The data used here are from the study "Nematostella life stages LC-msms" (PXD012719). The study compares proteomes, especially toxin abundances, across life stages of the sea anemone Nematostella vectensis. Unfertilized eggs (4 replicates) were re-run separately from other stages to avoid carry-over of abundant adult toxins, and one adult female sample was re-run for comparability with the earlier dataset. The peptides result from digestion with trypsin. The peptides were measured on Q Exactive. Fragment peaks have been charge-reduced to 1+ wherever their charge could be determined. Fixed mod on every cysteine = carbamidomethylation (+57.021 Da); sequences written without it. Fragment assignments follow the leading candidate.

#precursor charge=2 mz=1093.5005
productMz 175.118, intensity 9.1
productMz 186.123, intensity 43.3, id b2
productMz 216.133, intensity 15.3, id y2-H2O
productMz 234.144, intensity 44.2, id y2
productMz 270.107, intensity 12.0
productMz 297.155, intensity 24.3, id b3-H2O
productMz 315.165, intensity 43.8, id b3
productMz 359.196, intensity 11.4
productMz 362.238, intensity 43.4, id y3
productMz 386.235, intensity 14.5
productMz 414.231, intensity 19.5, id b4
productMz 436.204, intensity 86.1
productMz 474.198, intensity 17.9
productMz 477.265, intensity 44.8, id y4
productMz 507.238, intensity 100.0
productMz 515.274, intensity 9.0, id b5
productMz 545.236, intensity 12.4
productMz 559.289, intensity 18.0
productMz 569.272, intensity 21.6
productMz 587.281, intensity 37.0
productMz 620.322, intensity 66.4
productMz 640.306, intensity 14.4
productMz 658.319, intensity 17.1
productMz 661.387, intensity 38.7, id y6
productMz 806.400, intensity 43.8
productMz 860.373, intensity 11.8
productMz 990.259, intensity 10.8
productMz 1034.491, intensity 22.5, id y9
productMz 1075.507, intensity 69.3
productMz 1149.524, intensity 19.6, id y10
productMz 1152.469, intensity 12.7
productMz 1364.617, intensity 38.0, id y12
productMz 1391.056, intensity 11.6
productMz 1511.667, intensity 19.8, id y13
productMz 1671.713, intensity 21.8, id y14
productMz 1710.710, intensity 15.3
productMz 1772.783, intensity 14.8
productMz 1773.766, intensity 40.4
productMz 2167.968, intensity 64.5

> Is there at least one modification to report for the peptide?
The answer is no.

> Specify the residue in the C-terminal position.
The residue is lysine (K).

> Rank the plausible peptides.
* GKEVTCFTNDEEDAIDKSK (confidence 99%)